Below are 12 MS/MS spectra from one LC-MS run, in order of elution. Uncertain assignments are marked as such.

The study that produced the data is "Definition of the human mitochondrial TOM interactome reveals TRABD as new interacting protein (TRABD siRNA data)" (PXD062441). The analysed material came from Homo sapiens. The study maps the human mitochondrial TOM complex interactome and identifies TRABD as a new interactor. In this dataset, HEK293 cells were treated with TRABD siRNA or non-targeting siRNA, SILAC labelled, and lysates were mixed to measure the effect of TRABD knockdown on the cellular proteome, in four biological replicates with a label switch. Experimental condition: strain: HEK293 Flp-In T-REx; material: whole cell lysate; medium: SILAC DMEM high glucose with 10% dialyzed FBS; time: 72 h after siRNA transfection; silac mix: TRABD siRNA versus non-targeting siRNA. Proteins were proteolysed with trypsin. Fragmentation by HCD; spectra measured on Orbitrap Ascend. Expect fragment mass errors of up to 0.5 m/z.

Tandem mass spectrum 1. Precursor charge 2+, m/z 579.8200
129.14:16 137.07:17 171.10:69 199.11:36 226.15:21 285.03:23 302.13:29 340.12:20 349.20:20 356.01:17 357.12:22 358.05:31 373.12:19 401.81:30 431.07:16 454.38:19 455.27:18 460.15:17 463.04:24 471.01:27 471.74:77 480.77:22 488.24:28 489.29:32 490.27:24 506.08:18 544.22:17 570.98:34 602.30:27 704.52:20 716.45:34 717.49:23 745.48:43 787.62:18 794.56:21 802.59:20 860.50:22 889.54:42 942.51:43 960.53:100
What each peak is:
mz,ion
960.53,y10
171.10,a2
745.48,y7
889.54,y9
199.11,b2
570.98,precursor-H2O^2
401.81,y8^2
357.12,b4
480.77,y10^2
349.20,y3
802.59,y8
137.07,y1-H2O
Match: VVASGPGLEHGK[Label:13C(6)15N(2)]
Match confidence: high, 85%
Other possibilities: nothing close
Precursor error: -2.6 ppm
Bond coverage: 5 of 11
Organism: Homo sapiens
Order not shown by the fragments: P6-E9, H10-K12

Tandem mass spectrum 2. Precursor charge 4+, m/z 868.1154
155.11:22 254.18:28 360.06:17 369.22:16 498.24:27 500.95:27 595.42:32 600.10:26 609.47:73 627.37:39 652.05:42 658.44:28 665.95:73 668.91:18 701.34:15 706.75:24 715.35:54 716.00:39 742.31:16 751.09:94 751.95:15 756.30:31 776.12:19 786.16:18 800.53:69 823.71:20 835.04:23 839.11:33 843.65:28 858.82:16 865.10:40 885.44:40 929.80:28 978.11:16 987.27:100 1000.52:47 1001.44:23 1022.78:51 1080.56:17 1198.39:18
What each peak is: none
Match: no reliable match

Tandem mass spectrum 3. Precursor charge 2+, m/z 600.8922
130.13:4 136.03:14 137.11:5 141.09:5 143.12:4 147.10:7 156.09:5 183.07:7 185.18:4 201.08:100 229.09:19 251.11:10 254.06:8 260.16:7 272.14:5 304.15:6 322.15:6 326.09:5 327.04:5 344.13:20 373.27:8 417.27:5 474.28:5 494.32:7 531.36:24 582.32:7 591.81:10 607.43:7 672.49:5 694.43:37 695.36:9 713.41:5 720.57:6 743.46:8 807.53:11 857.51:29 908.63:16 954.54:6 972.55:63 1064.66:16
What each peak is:
mz,ion
908.63,y8
1064.66,y10
807.53,y7
591.81,precursor-H2O^2
607.43,y5
494.32,y4
720.57,y6
304.15,y5^2
185.18,y1
Match: K[Label:13C(6)15N(2)]GVTSILPVLR[Label:13C(6)15N(4)]
Match confidence: high, 90%
Other possibilities: nothing close
Precursor error: -1.8 ppm
Bond coverage: 7 of 10
Organism: Homo sapiens
Order not shown by the fragments: G2-V3, P8-L10

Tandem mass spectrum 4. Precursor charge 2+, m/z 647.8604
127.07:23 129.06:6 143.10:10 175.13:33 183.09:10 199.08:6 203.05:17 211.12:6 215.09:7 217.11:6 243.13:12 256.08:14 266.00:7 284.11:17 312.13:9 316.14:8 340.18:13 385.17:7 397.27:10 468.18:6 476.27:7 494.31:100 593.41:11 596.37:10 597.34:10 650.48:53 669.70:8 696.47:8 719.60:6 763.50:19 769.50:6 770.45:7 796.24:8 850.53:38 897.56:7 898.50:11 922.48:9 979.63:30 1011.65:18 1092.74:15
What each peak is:
mz,ion
494.31,y4
650.48,y6
850.53,y8
175.13,a2
979.63,y9
763.50,y7
1011.65,b10
284.11,y2
203.05,b2
1092.74,y10
898.50,b9
593.41,y5
397.27,y3
316.14,b3
476.27,y4-H2O
Match: AMLESIGVPLEK[Label:13C(6)15N(2)]
Match confidence: very high, 99%
Other possibilities: nothing close
Precursor error: -2.4 ppm
Bond coverage: 9 of 11
Organism: Homo sapiens
Order not shown by the fragments: A1-M2, E11-K12

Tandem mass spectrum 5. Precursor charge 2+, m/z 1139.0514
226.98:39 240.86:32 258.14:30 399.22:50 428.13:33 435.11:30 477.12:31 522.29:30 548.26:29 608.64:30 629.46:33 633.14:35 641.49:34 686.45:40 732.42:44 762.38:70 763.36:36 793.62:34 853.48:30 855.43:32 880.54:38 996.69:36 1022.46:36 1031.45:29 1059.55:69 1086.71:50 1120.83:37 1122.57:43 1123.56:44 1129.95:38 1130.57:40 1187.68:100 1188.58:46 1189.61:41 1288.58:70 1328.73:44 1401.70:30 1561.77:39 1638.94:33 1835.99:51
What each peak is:
mz,ion
1187.68,y12
1288.58,y13
1059.55,y10
1835.99,y17
399.22,y3
1188.58,y12 isotope
686.45,y6
1130.57,y11
1561.77,y15
1129.95,precursor-H2O^2
1401.70,y14
Match: LSLQNC[Carbamidomethyl]C[Carbamidomethyl]LTGAGC[Carbamidomethyl]GVLSSTLR[Label:13C(6)15N(4)]
Match confidence: high, 90%
Other possibilities: nothing close
Precursor error: -3.0 ppm
Bond coverage: 9 of 20
Organism: Homo sapiens
Order not shown by the fragments: L1-Q4, N5-C6, G12-V15, L16-S18, T19-R21

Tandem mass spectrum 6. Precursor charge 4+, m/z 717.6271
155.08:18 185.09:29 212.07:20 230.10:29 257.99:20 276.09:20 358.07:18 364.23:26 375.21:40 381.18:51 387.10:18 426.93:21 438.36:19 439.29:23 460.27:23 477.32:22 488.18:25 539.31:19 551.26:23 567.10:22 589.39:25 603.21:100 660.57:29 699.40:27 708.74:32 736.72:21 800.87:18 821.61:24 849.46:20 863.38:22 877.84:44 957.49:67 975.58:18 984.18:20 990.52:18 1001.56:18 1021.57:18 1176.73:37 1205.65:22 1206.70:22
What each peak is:
mz,ion
957.49,a9
381.18,y6^2
877.84,b17^2 or y16^2
185.09,a2
849.46,y15^2
155.08,y1
990.52,y18^2
800.87,y14^2
Match: VLEEVC[Carbamidomethyl]ASPQGPGALFVQSHLEDLK[Label:13C(6)15N(2)]K[Label:13C(6)15N(2)]
Match confidence: moderate, 70%
Other possibilities: nothing close

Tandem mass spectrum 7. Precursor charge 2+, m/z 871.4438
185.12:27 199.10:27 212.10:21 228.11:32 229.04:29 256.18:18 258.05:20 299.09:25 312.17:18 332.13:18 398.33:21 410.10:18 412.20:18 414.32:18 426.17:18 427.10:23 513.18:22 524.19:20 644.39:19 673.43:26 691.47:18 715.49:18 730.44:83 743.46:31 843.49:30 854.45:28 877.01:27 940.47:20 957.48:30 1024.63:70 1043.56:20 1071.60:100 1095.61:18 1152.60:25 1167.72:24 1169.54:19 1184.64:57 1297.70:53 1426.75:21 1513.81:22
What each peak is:
mz,ion
1071.60,y9
730.44,y6
1184.64,y10
1297.70,y11
957.48,y8
843.49,y7
229.04,b2
185.12,y1
673.43,y5
299.09,b3-NH3 or y2
427.10,b4-H2O
1513.81,y13
1426.75,y12
212.10,b2-NH3
940.47,y8-NH3
412.20,y3
Match: NNSELLNNLGNFINR[Label:13C(6)15N(4)]
Match confidence: very high, 99%
Other possibilities: nothing close
Precursor error: -3.0 ppm
Bond coverage: 11 of 14
Organism: Homo sapiens
Order not shown by the fragments: N11-F12, I13-N14

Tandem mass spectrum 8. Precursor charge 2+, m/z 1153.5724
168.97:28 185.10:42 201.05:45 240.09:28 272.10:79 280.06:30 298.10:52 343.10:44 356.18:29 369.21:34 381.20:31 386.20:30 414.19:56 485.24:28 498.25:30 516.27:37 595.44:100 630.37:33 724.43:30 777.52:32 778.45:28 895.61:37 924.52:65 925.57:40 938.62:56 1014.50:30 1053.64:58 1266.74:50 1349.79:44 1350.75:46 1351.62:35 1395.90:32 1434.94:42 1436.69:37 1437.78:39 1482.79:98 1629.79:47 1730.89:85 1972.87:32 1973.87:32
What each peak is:
mz,ion
595.44,y5
1482.79,y13
1730.89,y15
272.10,y2
1053.64,y9
938.62,y8
1266.74,y11
1629.79,y14
185.10,y1
1395.90,y12
1014.50,y18^2
498.25,y4
724.43,y6
Match: YDPSLTFSENVDLTEPIISR[Label:13C(6)15N(4)]
Match confidence: very high, 99%
Other possibilities: nothing close
Precursor error: -2.2 ppm
Bond coverage: 13 of 19
Organism: Homo sapiens
Order not shown by the fragments: Y1-D2, P3-L5, N10-V11, L13-T14

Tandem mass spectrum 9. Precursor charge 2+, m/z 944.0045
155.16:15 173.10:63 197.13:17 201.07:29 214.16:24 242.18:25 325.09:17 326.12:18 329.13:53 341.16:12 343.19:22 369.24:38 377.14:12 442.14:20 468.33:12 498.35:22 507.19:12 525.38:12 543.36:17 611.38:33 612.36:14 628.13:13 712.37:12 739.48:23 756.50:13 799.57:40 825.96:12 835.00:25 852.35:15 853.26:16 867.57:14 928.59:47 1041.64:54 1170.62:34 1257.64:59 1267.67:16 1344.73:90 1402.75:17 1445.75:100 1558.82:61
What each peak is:
mz,ion
1445.75,y13
1344.73,y12
173.10,a2
1558.82,y14
1257.64,y11
1041.64,y9
329.13,b3
928.59,y8
799.57,y7
369.24,y3
1170.62,y10
611.38,y5
201.07,b2
835.00,y15-H2O^2
498.35,y4
442.14,b4
543.36,b5
155.16,y1
712.37,y6
525.38,b5-H2O
Match: TVQLTSSELESTLETLK[Label:13C(6)15N(2)]
Match confidence: very high, 99%
Other possibilities: nothing close
Precursor error: -1.6 ppm
Bond coverage: 14 of 16
Organism: Homo sapiens
Order not shown by the fragments: T1-V2, T15-L16

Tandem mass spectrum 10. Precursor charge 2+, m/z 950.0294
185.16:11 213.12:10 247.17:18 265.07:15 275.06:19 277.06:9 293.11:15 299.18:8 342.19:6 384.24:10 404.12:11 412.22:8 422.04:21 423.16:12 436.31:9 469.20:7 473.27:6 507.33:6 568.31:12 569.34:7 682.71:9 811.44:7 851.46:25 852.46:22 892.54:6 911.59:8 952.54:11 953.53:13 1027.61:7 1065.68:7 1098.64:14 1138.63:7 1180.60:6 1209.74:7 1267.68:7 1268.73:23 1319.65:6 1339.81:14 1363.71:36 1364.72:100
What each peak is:
mz,ion
1268.73,y12
1339.81,y13
1098.64,y10
185.16,y1
384.24,y3
277.06,b2
1027.61,y9
811.44,y7
Match: LYIGLAGLATDVQTVAQR[Label:13C(6)15N(4)]
Match confidence: high, 90%
Other possibilities: nothing close
Precursor error: -3.1 ppm
Bond coverage: 8 of 17
Organism: Homo sapiens
Order not shown by the fragments: L1-Y2, I3-L5, G7-L8, T10-D11, V12-V15, A16-Q17

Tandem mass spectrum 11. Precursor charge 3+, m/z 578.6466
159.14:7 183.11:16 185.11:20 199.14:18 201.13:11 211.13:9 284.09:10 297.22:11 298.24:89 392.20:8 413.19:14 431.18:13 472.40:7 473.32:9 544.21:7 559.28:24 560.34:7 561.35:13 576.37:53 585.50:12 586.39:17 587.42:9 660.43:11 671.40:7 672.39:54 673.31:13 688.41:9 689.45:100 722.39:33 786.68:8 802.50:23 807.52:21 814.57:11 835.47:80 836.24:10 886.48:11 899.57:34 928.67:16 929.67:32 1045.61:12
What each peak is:
mz,ion
689.45,y5
298.24,y2
835.47,b6
672.39,b5
576.37,y4
899.57,y7
559.28,y4-NH3
802.50,y6
185.11,y1
199.14,b3^2
183.11,a2
413.19,y3
673.31,b5 isotope
1045.61,b8
660.43,y10-H2O^2
211.13,b2
544.21,b4
159.14,W immonium
560.34,y4-NH3 isotope
671.40,y5-H2O
Match: IPWFQYPIIYDIR[Label:13C(6)15N(4)]
Match confidence: very high, 99%
Other possibilities: nothing close
Precursor error: -2.1 ppm
Bond coverage: 11 of 12
Organism: Homo sapiens
Order not shown by the fragments: I1-P2

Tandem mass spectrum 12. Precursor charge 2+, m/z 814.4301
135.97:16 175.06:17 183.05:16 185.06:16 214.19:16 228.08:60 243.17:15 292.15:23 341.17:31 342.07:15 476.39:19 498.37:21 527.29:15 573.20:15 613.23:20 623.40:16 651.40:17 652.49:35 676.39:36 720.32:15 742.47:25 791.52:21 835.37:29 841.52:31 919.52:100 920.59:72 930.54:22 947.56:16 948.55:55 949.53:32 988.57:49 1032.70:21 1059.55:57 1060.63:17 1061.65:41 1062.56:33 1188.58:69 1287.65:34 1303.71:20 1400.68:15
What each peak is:
mz,ion
1188.58,y10
228.08,b2
1059.55,y9
988.57,y8
1287.65,y11
341.17,b3
841.52,y7
742.47,y6
498.37,y4
613.23,y5
1060.63,y9 isotope
185.06,y1
623.40,b6-NH3
1400.68,y12
Match: LNLVEAFVEDAELR[Label:13C(6)15N(4)]
Match confidence: very high, 99%
Other possibilities: nothing close
Precursor error: -2.2 ppm
Bond coverage: 10 of 13
Organism: Homo sapiens
Order not shown by the fragments: L1-N2, A11-L13